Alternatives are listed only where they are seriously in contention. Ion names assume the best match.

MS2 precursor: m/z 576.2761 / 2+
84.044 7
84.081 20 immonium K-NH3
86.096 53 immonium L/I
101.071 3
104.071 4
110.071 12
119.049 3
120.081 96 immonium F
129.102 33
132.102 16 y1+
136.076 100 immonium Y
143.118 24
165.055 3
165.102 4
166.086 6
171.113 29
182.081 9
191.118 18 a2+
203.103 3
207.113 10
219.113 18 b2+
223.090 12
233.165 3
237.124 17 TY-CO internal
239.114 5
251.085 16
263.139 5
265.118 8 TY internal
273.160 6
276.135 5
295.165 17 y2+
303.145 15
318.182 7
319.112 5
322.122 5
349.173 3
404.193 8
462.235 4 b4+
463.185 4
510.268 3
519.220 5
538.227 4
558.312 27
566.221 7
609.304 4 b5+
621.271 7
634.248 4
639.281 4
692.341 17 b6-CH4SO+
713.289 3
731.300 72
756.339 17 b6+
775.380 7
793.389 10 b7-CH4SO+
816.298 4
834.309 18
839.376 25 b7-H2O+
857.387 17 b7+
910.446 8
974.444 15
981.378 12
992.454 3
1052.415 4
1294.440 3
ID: FAKDFM[Oxidation]TYL, probability 99%
Mods: oxidation on M6; Molecular formula: C55H78N10O15S; Calculated monoisotopic mass: 1150.5369 Da; Explained intensity: 50%; Bond coverage: 6 of 8; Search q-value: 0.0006; Protein: Anaphase-promoting complex subunit 1 (ANAPC1, Q9H1A4); Position in protein: 1491-1499
Probable second peptide in the scan: VAFCPDDTHF (2+, m/z 576.25): y1+ (166.086), b2+ (171.113), y2+ (303.145), b3+ (318.182), y3+ (404.193), y4+ (519.220), y5+ (634.248), y6+ (731.300), y7+ (834.309), y8+ (981.378), y9+ (1052.415)

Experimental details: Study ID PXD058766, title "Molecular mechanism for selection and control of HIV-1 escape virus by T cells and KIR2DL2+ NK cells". The study covers Homo sapiens and Human immunodeficiency virus 1. The peptides under study were measured in the absence of a protease digestion step. Analysis was carried out on Q Exactive HF.